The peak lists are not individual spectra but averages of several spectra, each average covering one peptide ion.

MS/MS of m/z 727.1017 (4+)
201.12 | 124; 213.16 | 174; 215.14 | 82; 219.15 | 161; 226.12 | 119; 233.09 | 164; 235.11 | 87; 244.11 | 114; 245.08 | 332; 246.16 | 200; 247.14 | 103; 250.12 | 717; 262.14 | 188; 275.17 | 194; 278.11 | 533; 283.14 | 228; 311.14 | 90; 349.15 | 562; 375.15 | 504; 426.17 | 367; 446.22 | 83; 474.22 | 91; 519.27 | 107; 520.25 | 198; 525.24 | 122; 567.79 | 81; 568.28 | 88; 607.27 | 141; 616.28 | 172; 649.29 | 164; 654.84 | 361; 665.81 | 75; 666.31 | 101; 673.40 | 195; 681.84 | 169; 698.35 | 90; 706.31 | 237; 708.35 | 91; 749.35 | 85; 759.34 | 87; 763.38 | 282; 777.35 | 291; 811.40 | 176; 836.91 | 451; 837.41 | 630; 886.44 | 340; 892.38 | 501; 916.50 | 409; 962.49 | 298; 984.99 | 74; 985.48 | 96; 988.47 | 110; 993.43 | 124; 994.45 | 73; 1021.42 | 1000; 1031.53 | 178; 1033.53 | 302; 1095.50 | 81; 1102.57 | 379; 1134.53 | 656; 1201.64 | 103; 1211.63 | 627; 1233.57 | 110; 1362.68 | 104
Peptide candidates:
- RYAEEGADELVFYDITASSDGRVVDK (confidence 99%)
Modified residues: none; Formula: C126H193N33O46; Bond coverage: 14 of 25; Taxon: Escherichia coli
Annotation:
y2 262.14
internal-FYD 426.17
b4 520.25
internal-VFYD 525.24
y11++ 567.79
y11++ 13C 568.28
b5 649.29
y6 673.40
y13++ 681.84
b6 706.31
a7 749.35
b7-H2O 759.34
y14++ 763.38
b7 777.35
y15++ 836.91
y15++ 13C 837.41
b8 892.38
y9 962.49
a9 993.43
b9 1021.42
y10 1033.53
b11 1233.57
y13 1362.68

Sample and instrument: Source species: Escherichia coli. Fragmentation mode: HCD.